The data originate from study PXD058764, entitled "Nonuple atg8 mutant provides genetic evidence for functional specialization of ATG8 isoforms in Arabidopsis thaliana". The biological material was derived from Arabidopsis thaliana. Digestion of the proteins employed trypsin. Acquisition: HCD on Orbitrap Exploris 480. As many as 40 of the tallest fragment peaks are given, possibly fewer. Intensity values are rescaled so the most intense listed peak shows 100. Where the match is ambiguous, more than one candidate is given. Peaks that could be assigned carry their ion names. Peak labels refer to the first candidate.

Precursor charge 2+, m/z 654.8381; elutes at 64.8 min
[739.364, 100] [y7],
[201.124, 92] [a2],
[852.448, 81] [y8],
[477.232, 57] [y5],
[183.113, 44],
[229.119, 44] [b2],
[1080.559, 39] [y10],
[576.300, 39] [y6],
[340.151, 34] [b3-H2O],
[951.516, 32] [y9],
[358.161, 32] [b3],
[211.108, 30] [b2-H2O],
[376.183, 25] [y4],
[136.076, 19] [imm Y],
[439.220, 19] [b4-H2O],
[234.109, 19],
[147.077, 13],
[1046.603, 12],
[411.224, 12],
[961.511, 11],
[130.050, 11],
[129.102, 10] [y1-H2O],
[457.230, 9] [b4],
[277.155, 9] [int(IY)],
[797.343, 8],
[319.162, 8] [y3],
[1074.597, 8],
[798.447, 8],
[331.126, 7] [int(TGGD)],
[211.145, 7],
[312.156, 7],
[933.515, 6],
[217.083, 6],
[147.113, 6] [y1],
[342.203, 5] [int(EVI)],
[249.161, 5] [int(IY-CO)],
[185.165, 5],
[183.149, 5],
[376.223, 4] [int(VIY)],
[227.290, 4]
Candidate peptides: {"EVEVIYVTGGDK": "99%"}
Modified residues: none
Elemental formula: C58H93N13O21
Monoisotopic mass: 1307.6609 Da
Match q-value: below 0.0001
Precursor neutral mass: 1307.662 Da
Order not shown by the fragments: E1-V2, G10-D11